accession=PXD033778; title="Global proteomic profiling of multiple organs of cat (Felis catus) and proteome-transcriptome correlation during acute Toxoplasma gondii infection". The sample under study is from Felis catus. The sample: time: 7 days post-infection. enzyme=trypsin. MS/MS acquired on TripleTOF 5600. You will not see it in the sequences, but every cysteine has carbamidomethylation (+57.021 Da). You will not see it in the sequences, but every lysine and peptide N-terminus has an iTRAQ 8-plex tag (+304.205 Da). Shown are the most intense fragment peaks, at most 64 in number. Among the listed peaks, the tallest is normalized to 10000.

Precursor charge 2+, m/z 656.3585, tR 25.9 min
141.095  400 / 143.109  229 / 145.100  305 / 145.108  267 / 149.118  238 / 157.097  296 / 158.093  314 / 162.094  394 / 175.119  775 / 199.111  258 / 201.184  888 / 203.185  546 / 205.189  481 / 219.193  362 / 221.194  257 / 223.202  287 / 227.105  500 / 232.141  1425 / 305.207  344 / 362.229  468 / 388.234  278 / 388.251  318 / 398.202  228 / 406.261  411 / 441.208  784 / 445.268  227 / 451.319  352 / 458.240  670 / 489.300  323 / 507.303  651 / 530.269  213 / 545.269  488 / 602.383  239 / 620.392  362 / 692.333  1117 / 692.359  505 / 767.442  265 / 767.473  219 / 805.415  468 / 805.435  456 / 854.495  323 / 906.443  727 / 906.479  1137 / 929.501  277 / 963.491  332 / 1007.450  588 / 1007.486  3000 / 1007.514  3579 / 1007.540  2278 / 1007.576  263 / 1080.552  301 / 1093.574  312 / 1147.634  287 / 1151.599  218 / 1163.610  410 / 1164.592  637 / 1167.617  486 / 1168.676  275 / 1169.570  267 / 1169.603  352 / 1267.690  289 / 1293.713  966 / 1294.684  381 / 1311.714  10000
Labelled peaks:
y2 232.141
y8 906.479
y6 692.333
y4-NH3 441.208
y1 175.119
y4 458.240
b2 507.303
y5 545.269
y7 805.415
b1 406.261
b3 620.392
b2-H2O 489.300
b5 854.495
y1-NH3 158.093
b3-H2O 602.383
b4 767.473
Match: TTIFSPEGR, 99%
Chemical formula: C51[13C]7H94N15[15N]O18
Calculated mass: 1310.7137 Da
Error: -8.6 ppm
Explained intensity: 21%
Protein: Proteasome subunit alpha type (PSMA4, A0ABI7XE94)
Residues: 9-17
Species: Felis catus
Order not fixed by the main ion series: P6-E7